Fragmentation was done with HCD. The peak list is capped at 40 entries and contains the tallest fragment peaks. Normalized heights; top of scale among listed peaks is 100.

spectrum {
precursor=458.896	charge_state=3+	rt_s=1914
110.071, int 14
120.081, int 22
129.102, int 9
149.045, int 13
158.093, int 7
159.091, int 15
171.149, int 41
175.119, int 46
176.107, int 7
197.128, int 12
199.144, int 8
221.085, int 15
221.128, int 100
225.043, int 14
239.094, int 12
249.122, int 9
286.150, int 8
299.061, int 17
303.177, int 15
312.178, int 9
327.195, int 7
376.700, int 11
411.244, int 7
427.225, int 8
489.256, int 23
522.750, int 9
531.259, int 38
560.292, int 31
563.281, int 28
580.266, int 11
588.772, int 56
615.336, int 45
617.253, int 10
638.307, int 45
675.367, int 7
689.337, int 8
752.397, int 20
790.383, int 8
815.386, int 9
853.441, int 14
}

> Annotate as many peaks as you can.
y(1) (175.119), y(2) (303.177), y(3) (489.256), y(4) (560.292), y(5) (689.337), y(6) (790.383), y(8)^2 (531.259), y(9)^2 (588.772), y(10)^2 (638.307), b(2) (199.144), b(7) (815.386), y(1)-NH3 (158.093), y(2)-NH3 (286.150), y(8)-NH3^2 (522.750), a(2) (171.149), imm(W) (159.091)

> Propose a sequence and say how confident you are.
VVDRDTEAWQR (99%)

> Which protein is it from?
Endonuclease V (ENDOV, Q8N8Q3), residues 28 to 38.

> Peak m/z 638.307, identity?
Ion: y(10)^2. m/z: 638.307. Corresponds to the last 10 residues (VDRDTEAWQR), charge 2+.

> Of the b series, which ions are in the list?
b2 and b7.

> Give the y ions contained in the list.
y1, y2, y3, y4, y5, y6, y8, y9 and y10.